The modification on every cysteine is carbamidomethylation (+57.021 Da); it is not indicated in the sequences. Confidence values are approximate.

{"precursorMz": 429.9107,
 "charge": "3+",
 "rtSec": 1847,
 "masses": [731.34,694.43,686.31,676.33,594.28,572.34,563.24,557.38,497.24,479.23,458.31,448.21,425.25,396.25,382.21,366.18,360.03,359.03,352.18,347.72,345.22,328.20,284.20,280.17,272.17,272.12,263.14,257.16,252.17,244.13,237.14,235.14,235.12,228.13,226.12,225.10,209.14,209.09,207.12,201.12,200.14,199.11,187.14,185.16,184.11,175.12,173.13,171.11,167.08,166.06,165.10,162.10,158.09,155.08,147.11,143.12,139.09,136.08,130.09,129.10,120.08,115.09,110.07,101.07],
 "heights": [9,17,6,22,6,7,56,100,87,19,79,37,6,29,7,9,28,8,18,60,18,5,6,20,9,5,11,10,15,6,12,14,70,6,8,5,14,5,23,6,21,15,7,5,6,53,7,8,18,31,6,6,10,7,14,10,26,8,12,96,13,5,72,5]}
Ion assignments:
101.07	imm. Q
110.07	imm. H
143.12	int. AV-CO
155.08	a2
158.09	y1-NH3
171.11	int. AV
175.12	y1
200.14	int. AK
207.12	int. PH-CO
209.14	int. HV-CO
226.12	a3
235.12	int. PH
237.14	int. HV
244.13	int. KD
257.16	y2-NH3
284.20	int. VLA
328.20	y3-NH3
345.22	y3
347.72	y6^2+
366.18	b7^2+
382.21	b4
396.25	y7^2+
458.31	y4
479.23	b5-H2O
497.24	b5
557.38	y5
594.28	b6
694.43	y6
731.34	b7
Peptide call: [-17.0265]-QAAKDPHVLAVR (near certain)
Mods: cyclisation to pyroglutamate on the N-terminus; Molecular formula: C57H94N18O16; Theoretical neutral mass: 1286.7095 Da; Share of listed intensity explained: 58%; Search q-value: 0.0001; Precursor neutral mass: 1286.710 Da; Order not shown by the fragments: Q1-K4, A10-V11

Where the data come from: Cleaved with trypsin. Instrument: Q Exactive; fragmentation: HCD.